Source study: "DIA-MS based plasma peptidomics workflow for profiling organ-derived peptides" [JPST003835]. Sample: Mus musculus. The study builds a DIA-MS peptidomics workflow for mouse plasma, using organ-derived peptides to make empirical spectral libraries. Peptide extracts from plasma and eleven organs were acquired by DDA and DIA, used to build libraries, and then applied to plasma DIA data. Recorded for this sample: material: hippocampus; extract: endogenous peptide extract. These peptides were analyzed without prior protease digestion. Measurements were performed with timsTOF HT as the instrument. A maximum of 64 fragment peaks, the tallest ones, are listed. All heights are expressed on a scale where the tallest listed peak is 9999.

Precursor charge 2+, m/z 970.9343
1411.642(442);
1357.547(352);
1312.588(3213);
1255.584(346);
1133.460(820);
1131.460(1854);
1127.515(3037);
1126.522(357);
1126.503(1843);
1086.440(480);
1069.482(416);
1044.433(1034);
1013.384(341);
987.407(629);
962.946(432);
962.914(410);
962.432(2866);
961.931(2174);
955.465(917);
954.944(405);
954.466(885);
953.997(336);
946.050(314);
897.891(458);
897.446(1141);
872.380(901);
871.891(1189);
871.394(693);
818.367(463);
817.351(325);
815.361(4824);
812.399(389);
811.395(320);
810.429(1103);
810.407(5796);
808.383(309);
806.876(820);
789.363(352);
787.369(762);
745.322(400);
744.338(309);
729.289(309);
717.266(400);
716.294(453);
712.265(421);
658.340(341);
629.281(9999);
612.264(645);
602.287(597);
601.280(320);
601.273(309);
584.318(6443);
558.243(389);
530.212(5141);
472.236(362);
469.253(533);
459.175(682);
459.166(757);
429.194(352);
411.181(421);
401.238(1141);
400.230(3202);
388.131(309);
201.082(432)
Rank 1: AEEEAVWGDGSPEPSPRE-(amid)
Conf.: near certain, 99%
Modified residues: amidation on the C-terminus; Precursor mass error: -0.4 ppm; Intensity explained: 72%; Backbone bonds with an ion: 11 of 17; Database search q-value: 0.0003; Protein match: Pro-opiomelanocortin (Pomc, P01193); Species: Mus musculus; Precursor neutral mass: 1939.854 Da; Order not shown by the fragments: A1-E4, P12-E13, P14-S15, P16-R17
Marked peaks:
1411.642(442) <y13>;
1357.547(352) <b13>;
1312.588(3213) <y12>;
1255.584(346) <?>;
1133.460(820) <?>;
1131.460(1854) <b11>;
1127.515(3037) <?>;
1126.522(357) <?>;
1126.503(1843) <y11>;
1086.440(480) <?>;
1069.482(416) <y10>;
1044.433(1034) <b10>;
1013.384(341) <?>;
987.407(629) <b9>;
962.946(432) <?>;
962.914(410) <?>;
962.432(2866) <parent-NH3 2+>;
961.931(2174) <parent-H2O 2+>;
955.465(917) <y9 M+1>;
954.944(405) <?>;
954.466(885) <y9>;
953.997(336) <?>;
946.050(314) <?>;
897.891(458) <b17 2+>;
897.446(1141) <y8>;
872.380(901) <b8>;
871.891(1189) <?>;
871.394(693) <?>;
818.367(463) <?>;
817.351(325) <?>;
815.361(4824) <b7>;
812.399(389) <?>;
811.395(320) <?>;
810.429(1103) <?>;
810.407(5796) <y7>;
808.383(309) <?>;
806.876(820) <?>;
789.363(352) <?>;
787.369(762) <a7>;
745.322(400) <?>;
744.338(309) <?>;
729.289(309) <?>;
717.266(400) <?>;
716.294(453) <?>;
712.265(421) <?>;
658.340(341) <?>;
629.281(9999) <b6>;
612.264(645) <?>;
602.287(597) <?>;
601.280(320) <a6>;
601.273(309) <?>;
584.318(6443) <y5>;
558.243(389) <?>;
530.212(5141) <b5>;
472.236(362) <?>;
469.253(533) <y4-H2O>;
459.175(682) <b4>;
459.166(757) <?>;
429.194(352) <?>;
411.181(421) <?>;
401.238(1141) <?>;
400.230(3202) <y3>;
388.131(309) <?>;
201.082(432) <?>